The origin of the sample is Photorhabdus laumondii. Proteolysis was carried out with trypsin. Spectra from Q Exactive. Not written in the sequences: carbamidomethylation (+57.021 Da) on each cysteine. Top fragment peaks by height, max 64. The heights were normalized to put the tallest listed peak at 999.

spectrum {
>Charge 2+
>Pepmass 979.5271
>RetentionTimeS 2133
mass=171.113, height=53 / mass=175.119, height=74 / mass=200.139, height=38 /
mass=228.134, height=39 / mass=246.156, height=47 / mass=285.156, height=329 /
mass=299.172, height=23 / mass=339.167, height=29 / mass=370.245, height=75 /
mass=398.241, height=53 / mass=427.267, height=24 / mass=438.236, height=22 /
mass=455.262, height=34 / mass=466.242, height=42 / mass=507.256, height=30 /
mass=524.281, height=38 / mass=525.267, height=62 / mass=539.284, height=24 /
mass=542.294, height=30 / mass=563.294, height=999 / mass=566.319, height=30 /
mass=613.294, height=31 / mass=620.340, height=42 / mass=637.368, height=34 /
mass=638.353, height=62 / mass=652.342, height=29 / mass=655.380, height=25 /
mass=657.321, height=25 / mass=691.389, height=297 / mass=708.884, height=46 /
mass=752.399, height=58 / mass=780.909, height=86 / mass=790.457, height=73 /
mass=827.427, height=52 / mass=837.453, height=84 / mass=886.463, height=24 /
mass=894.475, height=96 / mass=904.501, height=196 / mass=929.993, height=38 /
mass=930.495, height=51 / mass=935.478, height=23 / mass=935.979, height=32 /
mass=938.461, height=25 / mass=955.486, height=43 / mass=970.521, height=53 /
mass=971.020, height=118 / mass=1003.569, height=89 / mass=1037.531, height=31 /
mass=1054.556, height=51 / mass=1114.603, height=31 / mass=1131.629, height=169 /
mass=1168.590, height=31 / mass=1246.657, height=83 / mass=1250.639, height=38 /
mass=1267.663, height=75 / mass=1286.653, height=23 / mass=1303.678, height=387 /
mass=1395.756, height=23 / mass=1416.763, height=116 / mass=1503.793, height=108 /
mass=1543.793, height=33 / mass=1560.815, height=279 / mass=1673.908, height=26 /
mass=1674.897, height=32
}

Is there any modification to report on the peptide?
No.

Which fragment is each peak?
175.119 [y1], 246.156 [y2], 466.242 [y4], 563.294 [y5], 691.389 [y6], 790.457 [y7], 904.501 [y8], 1003.569 [y9], 1131.629 [y10], 566.319 [y10²⁺], 1246.657 [y11], 1303.678 [y12], 652.342 [y12²⁺], 1416.763 [y13], 708.884 [y13²⁺], 1503.793 [y14], 752.399 [y14²⁺], 1560.815 [y15], 780.909 [y15²⁺], 1673.908 [y16], 837.453 [y16²⁺], 894.475 [y17²⁺], 929.993 [y18²⁺], 171.113 [b2], 285.156 [b3], 398.241 [b4], 455.262 [b5], 542.294 [b6], 655.380 [b7], 827.427 [b9], 955.486 [b10], 1054.556 [b11], 1168.590 [b12], 1267.663 [b13], 1395.756 [b14], 1114.603 [y10-NH3], 1286.653 [y12-NH3], 1543.793 [y15-NH3], 438.236 [b5-NH3], 524.281 [b6-H2O], 525.267 [b6-NH3], 637.368 [b7-H2O], 638.353 [b7-NH3], 938.461 [b10-NH3], 1037.531 [b11-NH3], 1250.639 [b13-NH3], 370.245 [a4], 427.267 [a5], 970.521 [prec-H2O²⁺], 971.020 [prec-NH3²⁺], 200.139 [internal NL-CO], 228.134 [internal NL], 299.172 [internal ANL], 930.495 [y18²⁺ isotope], 1674.897 [y16 isotope]

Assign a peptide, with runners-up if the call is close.
VANLGSLGDQVNVKPGYAR
Probability: 0.99
Alternatives: nothing close

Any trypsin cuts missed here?
None present.

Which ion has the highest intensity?
The ion at m/z 563.294 is y5, corresponding to the last 5 residues (PGYAR), charge 1+.